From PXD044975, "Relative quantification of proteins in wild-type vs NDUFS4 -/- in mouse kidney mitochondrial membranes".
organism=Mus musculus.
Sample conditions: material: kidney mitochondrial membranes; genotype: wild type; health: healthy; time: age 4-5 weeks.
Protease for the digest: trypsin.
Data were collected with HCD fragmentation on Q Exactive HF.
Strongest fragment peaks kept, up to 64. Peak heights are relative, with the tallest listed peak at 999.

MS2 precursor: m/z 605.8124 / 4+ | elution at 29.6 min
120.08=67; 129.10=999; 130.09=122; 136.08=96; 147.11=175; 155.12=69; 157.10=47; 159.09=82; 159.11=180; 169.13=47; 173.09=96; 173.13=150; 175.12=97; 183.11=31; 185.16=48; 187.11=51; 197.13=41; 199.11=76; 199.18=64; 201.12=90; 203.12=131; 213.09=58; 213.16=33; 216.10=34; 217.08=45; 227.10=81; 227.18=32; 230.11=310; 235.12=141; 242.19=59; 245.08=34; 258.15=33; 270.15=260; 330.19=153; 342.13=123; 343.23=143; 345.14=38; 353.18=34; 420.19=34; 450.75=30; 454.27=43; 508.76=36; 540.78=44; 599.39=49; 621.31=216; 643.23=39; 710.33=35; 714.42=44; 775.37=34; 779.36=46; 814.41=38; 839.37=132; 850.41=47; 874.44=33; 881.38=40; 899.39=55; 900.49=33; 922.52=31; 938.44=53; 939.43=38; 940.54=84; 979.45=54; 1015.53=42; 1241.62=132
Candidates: {"IKPHLM[Oxidation]SQEVPEDWDKQPVK": "99%"}
Error: -0.0 ppm
Explained intensity: 42%
Backbone bonds with an ion: 9 of 19
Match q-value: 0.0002
Protein: Protein disulfide-isomerase (P4hb, P09103)
Position in protein: 353-372
Order not shown by the fragments: I1-K2, P3-E9, P11-E12, K16-Q17, P18-V19
What each peak is: 147.11 y(1) | 343.23 y(3) | 599.39 y(5) | 714.42 y(6) | 900.49 y(7) | 450.75 y(7)(2+) | 1015.53 y(8) | 1241.62 y(10) | 621.31 y(10)(2+) | 242.19 b(2) | 540.78 b(9)(2+) | 129.10 y(1)-H2O | 130.09 y(1)-NH3 | 454.27 y(4)-NH3 | 342.13 internal-PED | 345.14 internal-SQE | 643.23 internal-PEDWD | 710.33 internal-PHLM[Oxidation]SQ | 159.09 imm. W